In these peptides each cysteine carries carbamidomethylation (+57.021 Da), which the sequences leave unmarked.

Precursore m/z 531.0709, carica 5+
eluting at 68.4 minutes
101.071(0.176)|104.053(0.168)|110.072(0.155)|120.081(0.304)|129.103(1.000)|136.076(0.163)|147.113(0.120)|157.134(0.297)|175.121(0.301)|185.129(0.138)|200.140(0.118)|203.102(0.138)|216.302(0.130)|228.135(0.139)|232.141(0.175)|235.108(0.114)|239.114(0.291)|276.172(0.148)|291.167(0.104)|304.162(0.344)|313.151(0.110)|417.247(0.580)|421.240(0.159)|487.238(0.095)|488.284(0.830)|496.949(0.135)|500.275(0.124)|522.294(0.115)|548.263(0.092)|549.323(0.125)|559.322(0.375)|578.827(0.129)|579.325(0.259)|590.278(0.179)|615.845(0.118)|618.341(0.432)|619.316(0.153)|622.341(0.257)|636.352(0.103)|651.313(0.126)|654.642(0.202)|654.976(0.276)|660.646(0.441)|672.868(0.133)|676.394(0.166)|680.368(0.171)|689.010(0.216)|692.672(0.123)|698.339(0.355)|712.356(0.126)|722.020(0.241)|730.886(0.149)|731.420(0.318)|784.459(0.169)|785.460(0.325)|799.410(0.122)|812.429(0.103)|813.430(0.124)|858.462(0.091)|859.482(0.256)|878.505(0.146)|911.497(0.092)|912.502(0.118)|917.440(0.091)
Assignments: {"101.071": "Q immonium", "104.053": "M immonium", "120.081": "F immonium", "175.121": "y1", "304.162": "y2", "417.247": "y3", "488.284": "y4", "559.322": "y5", "578.827": "y11^2", "590.278": "b10^2", "622.341": "y12^2", "660.646": "b18^3", "672.868": "y13^2", "698.339": "b19^3", "712.356": "y19^3", "722.020": "b20^3"}
Match: KMGSIFDREDQTSSRPGSLAALER
Match probability: 90%
Molecular formula: C110H183N35O39S
Monoisotopic mass: 2650.3133 Da
Precursor error: +1.8 ppm
Matched intensity: 36%
Bonds covered: 11 of 23
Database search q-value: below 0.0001
Protein: Smoothelin (Smtn, Q921U8)
Location: 723-746
Protein's organism: Mus musculus
Precursor neutral mass: 2650.318 Da
Residues the ladder does not order: K1-I5, F6-D10, S14-S18

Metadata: The sample originates from Mus musculus. Sample details: genotype: wild type; health: healthy. Digest: trypsin. The measurements used Q Exactive HF-X as the mass spectrometer and HCD for fragmentation.